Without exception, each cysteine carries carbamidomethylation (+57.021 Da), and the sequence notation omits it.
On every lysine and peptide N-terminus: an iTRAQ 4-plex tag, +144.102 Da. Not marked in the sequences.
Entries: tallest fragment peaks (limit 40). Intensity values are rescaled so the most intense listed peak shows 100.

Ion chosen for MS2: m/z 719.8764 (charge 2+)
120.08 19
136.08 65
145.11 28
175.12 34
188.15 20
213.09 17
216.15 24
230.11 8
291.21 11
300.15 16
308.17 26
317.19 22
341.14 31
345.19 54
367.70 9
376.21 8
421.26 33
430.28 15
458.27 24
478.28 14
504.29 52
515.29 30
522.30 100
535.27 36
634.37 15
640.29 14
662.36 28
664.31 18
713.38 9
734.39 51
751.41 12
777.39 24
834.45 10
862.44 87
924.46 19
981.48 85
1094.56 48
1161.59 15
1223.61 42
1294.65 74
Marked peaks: [(120.08, "imm(F)"), (145.11, "intact tag"), (175.12, "y1"), (188.15, "a1"), (216.15, "b1"), (300.15, "int(ELG)"), (317.19, "a2"), (345.19, "b2"), (430.28, "a3"), (458.27, "b3"), (515.29, "b4"), (535.27, "y4"), (634.37, "a5"), (662.36, "b5"), (664.31, "y5"), (777.39, "y6"), (924.46, "y7"), (981.48, "y8"), (1094.56, "y9"), (1223.61, "y10")]
Interpretation: AELGFLESCLR, probability 0.99
Modified residues: only the fixed ones; Chemical formula: C60[13C]3H103N16[15N]O19S; Theoretical neutral mass: 1437.7408 Da; Precursor error: -1.8 ppm; Cleavages seen: 8 of 10; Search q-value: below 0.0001; Observed mass: 1437.738 Da; Residues whose order the peaks leave open: S8-L10

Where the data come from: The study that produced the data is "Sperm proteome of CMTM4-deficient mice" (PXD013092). The analysed material came from Mus musculus. Experimental condition: material: sperm; itraq mix: Cmtm4 knockout and wild type. The proteins were cleaved with trypsin. Spectra from Q Exactive.